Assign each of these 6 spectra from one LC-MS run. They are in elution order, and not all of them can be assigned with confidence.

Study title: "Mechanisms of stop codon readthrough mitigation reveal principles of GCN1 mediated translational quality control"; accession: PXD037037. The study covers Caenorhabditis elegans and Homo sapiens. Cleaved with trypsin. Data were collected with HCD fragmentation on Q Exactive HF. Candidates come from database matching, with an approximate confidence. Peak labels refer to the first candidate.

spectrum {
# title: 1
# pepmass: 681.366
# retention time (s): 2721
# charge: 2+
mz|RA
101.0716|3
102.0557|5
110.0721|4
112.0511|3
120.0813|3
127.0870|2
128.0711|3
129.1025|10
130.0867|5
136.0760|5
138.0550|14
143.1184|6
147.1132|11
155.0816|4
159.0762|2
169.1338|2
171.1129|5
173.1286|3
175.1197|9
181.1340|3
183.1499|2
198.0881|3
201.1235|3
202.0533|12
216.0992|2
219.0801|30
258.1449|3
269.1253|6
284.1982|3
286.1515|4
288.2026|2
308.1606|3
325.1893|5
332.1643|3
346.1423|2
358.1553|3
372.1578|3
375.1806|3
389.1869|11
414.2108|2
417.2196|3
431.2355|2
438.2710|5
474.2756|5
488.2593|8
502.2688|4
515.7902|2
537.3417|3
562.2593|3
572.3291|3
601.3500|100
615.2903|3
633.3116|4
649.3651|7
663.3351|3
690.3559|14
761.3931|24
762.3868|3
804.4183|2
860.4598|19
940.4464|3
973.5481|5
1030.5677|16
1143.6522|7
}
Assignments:
* 129.1025 = y1-H2O
* 130.0867 = y1-NH3
* 147.1132 = y1
* 155.0816 = b2-CH4SO
* 219.0801 = b2
* 284.1982 = internal IGL
* 325.1893 = b4-CH4SO
* 332.1643 = b3
* 389.1869 = b4
* 431.2355 = internal M[Oxidation]IGL
* 438.2710 = b5-CH4SO
* 474.2756 = a5
* 502.2688 = b5
* 515.7902 = y11 2+
* 537.3417 = b6-CH4SO
* 572.3291 = y12 2+
* 649.3651 = parent-CH4SO 2+
* 690.3559 = y7
* 761.3931 = y8
* 860.4598 = y9
* 973.5481 = y10
* 1030.5677 = y11
* 1143.6522 = y12
Match: AM[Oxidation]IGLVAGGGRTDK, very high, 99%
PTMs: oxidation on M2
Backbone bonds with an ion: 7 of 13

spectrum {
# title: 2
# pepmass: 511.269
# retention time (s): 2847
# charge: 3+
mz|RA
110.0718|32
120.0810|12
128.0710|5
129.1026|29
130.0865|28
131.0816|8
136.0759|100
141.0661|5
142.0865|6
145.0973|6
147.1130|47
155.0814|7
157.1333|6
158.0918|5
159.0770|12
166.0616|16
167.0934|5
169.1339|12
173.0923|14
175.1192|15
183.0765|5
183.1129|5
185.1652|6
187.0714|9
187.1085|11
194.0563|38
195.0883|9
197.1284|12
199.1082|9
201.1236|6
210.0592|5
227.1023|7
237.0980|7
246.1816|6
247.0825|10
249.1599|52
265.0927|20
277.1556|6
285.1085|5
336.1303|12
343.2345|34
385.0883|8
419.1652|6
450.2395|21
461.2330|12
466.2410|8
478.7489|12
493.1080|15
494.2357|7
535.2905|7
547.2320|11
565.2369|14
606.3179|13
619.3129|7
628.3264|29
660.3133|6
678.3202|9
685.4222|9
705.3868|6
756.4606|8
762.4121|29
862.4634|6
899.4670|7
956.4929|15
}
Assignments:
* 110.0718 = imm(H)
* 136.0759 = imm(Y)
* 158.0918 = y1-NH3
* 175.1192 = y1
* 249.1599 = a2
* 277.1556 = b2
* 450.2395 = y8 2+
* 478.7489 = y9 2+
* 535.2905 = y10 2+
* 606.3179 = y5
* 619.3129 = y12-H2O 2+
* 628.3264 = y12 2+
* 705.3868 = y6
* 762.4121 = y7
* 899.4670 = y8
* 956.4929 = y9
Match: YIGEIGHGVSAK[Carboxymethyl]SR, moderate, 70%

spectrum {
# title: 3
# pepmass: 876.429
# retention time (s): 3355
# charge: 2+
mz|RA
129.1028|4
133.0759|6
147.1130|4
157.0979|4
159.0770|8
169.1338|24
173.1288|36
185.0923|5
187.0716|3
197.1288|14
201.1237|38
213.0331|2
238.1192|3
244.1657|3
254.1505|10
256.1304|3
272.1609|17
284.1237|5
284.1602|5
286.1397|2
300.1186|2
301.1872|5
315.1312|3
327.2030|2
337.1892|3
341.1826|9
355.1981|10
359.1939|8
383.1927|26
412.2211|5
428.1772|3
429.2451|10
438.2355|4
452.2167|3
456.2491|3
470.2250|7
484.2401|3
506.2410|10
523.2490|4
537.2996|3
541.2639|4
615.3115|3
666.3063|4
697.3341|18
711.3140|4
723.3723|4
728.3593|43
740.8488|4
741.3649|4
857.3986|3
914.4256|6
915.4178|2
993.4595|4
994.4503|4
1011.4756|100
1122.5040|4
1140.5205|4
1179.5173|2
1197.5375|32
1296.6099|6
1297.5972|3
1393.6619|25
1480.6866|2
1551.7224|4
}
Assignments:
* 129.1028 = y1-H2O
* 147.1130 = y1
* 157.0979 = internal VG
* 159.0770 = internal AS
* 169.1338 = internal PV-CO
* 173.1288 = a2
* 185.0923 = internal SP
* 187.0716 = internal GE
* 197.1288 = internal PV
* 201.1237 = b2
* 238.1192 = internal ASP-H2O
* 244.1657 = y2
* 254.1505 = b3-H2O
* 256.1304 = internal ASP
* 272.1609 = b3
* 284.1237 = internal GEP
* 284.1602 = y3-NH3
* 286.1397 = internal VGE
* 300.1186 = internal GEP[Oxidation]
* 301.1872 = y3
* 315.1312 = internal GEQ
* 341.1826 = b4-H2O
* 355.1981 = internal VASP
* 359.1939 = b4
* 383.1927 = internal PVGE
* 412.2211 = y4-NH3
* 428.1772 = internal P[Oxidation]GEQ
* 429.2451 = y4
* 438.2355 = b5-H2O
* 456.2491 = b5
* 506.2410 = y10 2+
* 537.2996 = b6-H2O
* 541.2639 = y5-NH3
* 615.3115 = y6
* 697.3341 = y14 2+
* 723.3723 = b8-H2O
* 728.3593 = y7
* 740.8488 = y15 2+
* 857.3986 = y8
* 914.4256 = y9
* 993.4595 = y10-H2O
* 994.4503 = y10-NH3
* 1011.4756 = y10
* 1122.5040 = y11-H2O
* 1140.5205 = y11
* 1179.5173 = y12-H2O
* 1197.5375 = y12
* 1296.6099 = y13
* 1393.6619 = y14
* 1480.6866 = y15
* 1551.7224 = y16
Match: TVASPVGEPGEP[Oxidation]GEQGPK, high, 90%
PTMs: oxidation on P12
Backbone bonds with an ion: 15 of 17

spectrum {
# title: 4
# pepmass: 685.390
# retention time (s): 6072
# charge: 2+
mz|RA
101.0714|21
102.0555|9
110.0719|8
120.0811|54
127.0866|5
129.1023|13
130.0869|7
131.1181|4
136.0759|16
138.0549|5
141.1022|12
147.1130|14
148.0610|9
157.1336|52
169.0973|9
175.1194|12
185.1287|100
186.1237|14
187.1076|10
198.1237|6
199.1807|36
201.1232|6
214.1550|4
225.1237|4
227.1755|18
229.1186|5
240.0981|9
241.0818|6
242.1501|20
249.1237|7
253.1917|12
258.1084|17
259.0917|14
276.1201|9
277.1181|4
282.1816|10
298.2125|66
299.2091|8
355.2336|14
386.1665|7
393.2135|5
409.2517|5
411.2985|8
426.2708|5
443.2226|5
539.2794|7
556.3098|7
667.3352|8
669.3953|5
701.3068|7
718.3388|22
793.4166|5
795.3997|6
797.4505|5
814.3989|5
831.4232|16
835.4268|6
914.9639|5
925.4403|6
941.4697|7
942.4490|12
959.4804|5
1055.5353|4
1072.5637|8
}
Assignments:
* 101.0714 = imm(Q)
* 102.0555 = imm(E)
* 148.0610 = y1
* 157.1336 = a2
* 185.1287 = b2
* 199.1807 = internal LL-CO
* 214.1550 = internal LQ-CO
* 227.1755 = internal LL
* 242.1501 = internal LQ
* 258.1084 = y2-H2O
* 259.0917 = y2-NH3
* 276.1201 = y2
* 298.2125 = b3
* 299.2091 = internal LK[Carbamidomethyl]
* 355.2336 = internal LLQ
* 386.1665 = y3-H2O
* 411.2985 = b4
* 443.2226 = internal K[Carbamidomethyl]EQ
* 556.3098 = internal QLK[Carbamidomethyl]E
* 701.3068 = y5-NH3
* 718.3388 = y5
* 814.3989 = y6-NH3
* 831.4232 = y6
* 941.4697 = y7-H2O
* 942.4490 = y7-NH3
* 959.4804 = y7
* 1055.5353 = y8-NH3
* 1072.5637 = y8
Match: ALLLQLK[Carbamidomethyl]EQQE, moderate, 70%

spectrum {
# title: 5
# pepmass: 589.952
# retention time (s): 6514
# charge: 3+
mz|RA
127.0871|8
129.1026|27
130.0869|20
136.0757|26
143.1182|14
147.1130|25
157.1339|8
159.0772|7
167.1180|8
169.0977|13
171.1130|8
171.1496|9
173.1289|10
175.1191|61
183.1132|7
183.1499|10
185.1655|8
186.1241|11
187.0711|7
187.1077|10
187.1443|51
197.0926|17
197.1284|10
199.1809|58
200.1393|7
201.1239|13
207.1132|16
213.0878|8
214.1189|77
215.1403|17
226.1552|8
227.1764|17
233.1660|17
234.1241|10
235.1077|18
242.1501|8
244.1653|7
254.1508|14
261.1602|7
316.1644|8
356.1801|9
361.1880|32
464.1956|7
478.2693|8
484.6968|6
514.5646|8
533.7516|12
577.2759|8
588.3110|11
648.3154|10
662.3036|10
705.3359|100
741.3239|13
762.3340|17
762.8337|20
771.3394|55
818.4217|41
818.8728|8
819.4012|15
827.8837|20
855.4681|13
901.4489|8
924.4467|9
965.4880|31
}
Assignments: nothing assigned
Match: no confident match

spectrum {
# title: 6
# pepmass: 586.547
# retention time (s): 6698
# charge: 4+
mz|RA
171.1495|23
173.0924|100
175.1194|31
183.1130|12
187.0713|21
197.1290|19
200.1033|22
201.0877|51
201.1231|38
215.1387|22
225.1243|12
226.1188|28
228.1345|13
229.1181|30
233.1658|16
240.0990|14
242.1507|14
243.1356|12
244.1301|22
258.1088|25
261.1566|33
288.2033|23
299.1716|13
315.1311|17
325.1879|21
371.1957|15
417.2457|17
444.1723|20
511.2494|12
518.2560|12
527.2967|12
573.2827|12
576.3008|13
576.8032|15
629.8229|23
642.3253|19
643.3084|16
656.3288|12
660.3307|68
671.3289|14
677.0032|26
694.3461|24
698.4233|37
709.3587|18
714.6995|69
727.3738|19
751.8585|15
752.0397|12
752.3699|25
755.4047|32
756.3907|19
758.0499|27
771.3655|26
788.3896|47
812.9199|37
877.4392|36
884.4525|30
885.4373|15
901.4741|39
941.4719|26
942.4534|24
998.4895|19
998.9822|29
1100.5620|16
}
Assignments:
* 173.0924 = a2
* 201.0877 = b2
* 244.1301 = y2-NH3
* 261.1566 = y2
* 371.1957 = internal ELQ
* 518.2560 = y4
* 527.2967 = internal ELQR
* 573.2827 = y9 2+
* 629.8229 = y10 2+
* 656.3288 = b11 2+
* 677.0032 = y16 3+
* 694.3461 = y11 2+
* 709.3587 = b6-H2O
* 714.6995 = y17 3+
* 727.3738 = b6
* 751.8585 = y12 2+
* 884.4525 = y7-H2O
* 885.4373 = y7-NH3
* 942.4534 = y15-NH3 2+
Match: AELQRELDELNERLDEQNK with an M+1 precursor, very high, 99%
PTMs: none
Backbone bonds with an ion: 10 of 18